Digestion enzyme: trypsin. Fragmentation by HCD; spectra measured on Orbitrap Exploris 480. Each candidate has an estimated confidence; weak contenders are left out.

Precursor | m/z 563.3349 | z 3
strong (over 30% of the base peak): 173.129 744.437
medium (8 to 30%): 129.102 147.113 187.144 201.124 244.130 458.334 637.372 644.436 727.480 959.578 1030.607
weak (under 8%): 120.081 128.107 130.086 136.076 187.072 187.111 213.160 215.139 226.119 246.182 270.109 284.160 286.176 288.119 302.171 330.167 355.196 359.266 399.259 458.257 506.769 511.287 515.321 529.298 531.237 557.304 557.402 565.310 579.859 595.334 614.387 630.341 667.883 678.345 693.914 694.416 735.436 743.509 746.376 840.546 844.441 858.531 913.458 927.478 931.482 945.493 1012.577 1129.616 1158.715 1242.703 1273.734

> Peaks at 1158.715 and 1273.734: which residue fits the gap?
The gap comes to 115.019. The residue that fits is aspartate (D), residue mass 115.027.

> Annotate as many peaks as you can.
147.113 [y1 +K], 246.182 [y2 +V], 359.266 [y3 +L], 458.334 [y4 +V], 557.402 [y5 +V], 644.436 [y6 +S], 743.509 [y7 +V], 858.531 [y8 +D], 959.578 [y9 +T], 1030.607 [y10 +A], 1158.715 [y11 +K], 579.859 [y11²⁺], 1273.734 [y12 +D], 637.372 [y12²⁺], 693.914 [y13²⁺ +L], 744.437 [y14²⁺ +T], 201.124 [b2 +SI], 302.171 [b3 +T], 945.493 [b9], 129.102 [y1-H2O], 130.086 [y1-NH3], 735.436 [y14-H2O²⁺], 284.160 [b3-H2O], 927.478 [b9-H2O], 173.129 [a2], 187.144 [internal-IT-CO], 213.160 [internal-VL], 215.139 [internal-IT], 244.130 [internal-DK], 270.109 [internal-ATD-H2O], 286.176 [internal-VSV], 288.119 [internal-ATD], 330.167 [internal-TLD], 399.259 [internal-SVVL], 694.416 [y13²⁺ isotope]

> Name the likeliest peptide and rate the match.
#1 SITLDKATDVSVVLVK, 99%

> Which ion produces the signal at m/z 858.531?
For m/z 858.531, the assignment is y8: the last 8 residues (DVSVVLVK), charge 1+.

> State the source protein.
Isocitrate dehydrogenase [NADP] (Celly_0015, F0RFA8, Cellulophaga lytica), residues 185 to 200.

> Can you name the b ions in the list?
b2, b3 and b9.